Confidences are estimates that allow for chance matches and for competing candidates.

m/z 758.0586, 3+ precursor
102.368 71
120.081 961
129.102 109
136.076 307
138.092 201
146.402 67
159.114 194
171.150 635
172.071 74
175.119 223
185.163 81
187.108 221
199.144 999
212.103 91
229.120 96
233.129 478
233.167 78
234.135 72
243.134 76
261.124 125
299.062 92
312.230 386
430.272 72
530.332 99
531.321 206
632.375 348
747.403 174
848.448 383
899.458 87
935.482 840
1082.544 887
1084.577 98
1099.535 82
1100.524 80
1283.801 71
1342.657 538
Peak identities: 199.144: b2, 120.081: immonium F, 1082.544: y10, 935.482: y9, 171.150: a2, 1342.657: y12, 233.129: int. PY-28, 312.230: b3, 848.448: y8, 632.375: y6, 136.076: immonium Y, 175.119: y1, 531.321: y5, 747.403: y7, 261.124: int. PY, 530.332: b5, 212.103: int. NP, 172.071: int. GN, 430.272: y4
Candidate sequences:
  VVIFAAGTGNPYFSTDTTAALR (99%)
Modifications: none
Molecular formula: C103H158N26O32
Theoretical neutral mass: 2271.1535 Da
Mass error: +0.2 ppm
Matched intensity: 81%
Source protein: Uridylate kinase (pyrH, O31749)
Neutral mass: 2271.154 Da
Residues whose order the peaks leave open: F4-A5, A6-N10, P11-Y12, A19-L21

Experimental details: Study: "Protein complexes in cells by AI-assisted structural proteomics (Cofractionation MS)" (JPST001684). Sample source (organism): Bacillus subtilis subsp. subtilis str. 168. Digestion enzyme: trypsin. Tandem mass spectra were obtained on Q Exactive.